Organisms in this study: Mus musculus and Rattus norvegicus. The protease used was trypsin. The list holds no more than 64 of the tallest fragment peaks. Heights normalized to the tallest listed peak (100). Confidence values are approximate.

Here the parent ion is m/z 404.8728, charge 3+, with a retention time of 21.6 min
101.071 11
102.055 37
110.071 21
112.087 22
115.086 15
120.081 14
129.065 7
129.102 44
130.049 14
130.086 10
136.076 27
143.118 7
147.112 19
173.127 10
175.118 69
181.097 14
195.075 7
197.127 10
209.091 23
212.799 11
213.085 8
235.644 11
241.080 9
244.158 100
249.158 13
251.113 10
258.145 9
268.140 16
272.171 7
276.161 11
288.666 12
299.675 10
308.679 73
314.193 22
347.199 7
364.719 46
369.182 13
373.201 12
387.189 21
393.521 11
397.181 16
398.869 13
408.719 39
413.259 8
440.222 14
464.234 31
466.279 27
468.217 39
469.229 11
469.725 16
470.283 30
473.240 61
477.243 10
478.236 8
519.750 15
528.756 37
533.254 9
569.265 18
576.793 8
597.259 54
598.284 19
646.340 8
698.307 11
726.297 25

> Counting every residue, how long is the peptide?
The peptide has 10 residues.

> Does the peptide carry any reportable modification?
The answer is yes: cyclisation to pyroglutamate on the N-terminus.

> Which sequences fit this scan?
1) [Gln->pyro-Glu]-QREAEEGVRR - 99%

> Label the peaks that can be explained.
y4^2+ at 244.158; y5^2+ at 308.679; y1 at 175.118; y8^2+ at 473.240; b5 at 597.259; b4 at 468.217; y7^2+ at 408.719; immonium E at 102.055; y8-H2O^2+ at 464.234; y4-NH3 at 470.283; b6 at 726.297; immonium R-NH3 at 112.087; y2-NH3 at 314.193; a5 at 569.265; b3 at 397.181; b2 at 268.140; b9^2+ at 519.750; a4 at 440.222; parent-H2O^3+ at 398.869; y6^2+ at 373.201; a6 at 698.307; y4-NH3^2+ at 235.644; immonium Q at 101.071; y5-H2O^2+ at 299.675; b2-NH3 at 251.113; y3-NH3 at 413.259

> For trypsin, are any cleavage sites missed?
Count: 2. Location: after R2 and R9.